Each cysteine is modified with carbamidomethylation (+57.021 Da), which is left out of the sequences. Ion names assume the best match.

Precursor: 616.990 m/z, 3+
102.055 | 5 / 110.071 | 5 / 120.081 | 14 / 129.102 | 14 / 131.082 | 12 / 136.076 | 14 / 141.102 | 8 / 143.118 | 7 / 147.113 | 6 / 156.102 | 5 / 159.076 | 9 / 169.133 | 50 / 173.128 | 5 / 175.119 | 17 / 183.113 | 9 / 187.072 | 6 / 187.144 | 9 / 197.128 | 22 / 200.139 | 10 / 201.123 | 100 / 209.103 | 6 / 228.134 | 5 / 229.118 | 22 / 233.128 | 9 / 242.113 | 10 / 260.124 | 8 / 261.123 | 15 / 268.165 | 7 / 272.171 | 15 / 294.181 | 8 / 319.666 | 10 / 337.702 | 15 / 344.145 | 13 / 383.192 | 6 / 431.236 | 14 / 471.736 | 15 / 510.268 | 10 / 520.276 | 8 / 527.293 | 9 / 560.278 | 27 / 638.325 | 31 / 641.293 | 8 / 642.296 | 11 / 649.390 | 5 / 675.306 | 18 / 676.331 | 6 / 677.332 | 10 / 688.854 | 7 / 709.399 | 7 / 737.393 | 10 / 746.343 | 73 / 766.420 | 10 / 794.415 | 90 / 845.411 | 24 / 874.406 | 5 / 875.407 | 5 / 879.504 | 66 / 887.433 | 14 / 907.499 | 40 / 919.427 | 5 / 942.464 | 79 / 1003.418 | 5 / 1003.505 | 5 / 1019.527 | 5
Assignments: y1 175.119 | y4 431.236 | y5 560.278 | y6 675.306 | y7 746.343 | y8 845.411 | y9 942.464 | y9^2 471.736 | b4 510.268 | b5 638.325 | b5^2 319.666 | b6 737.393 | b7 794.415 | b8 907.499 | a6 709.399 | a7 766.420 | a8 879.504 | int AD-CO 159.076 | int PV-CO 169.133 | int AD 187.072 | int PV 197.128 | int QV-CO 200.139 | int QV 228.134 | int GIP 268.165 | int PVAD 383.192 | int RELQ 527.293 | immonium E 102.055
Assignment: (-17.03)-QRELQVGIPVADEAGQR
Probability correct: 0.99
Competing matches: none close
Mods: cyclisation to pyroglutamate on the N-terminus | Molecular formula: C78H129N25O27 | Matched intensity: 61% | Bonds covered: 11 of 16 | Measured neutral mass: 1847.948 Da | Order not shown by the fragments: Q1-L4, A14-Q16

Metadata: Sample: Homo sapiens. The sample: material: T lymphocyte nuclei; silac mix: resting vs IL-2 stimulated 5 min. Proteins were proteolysed with trypsin. Ions fragmented via HCD.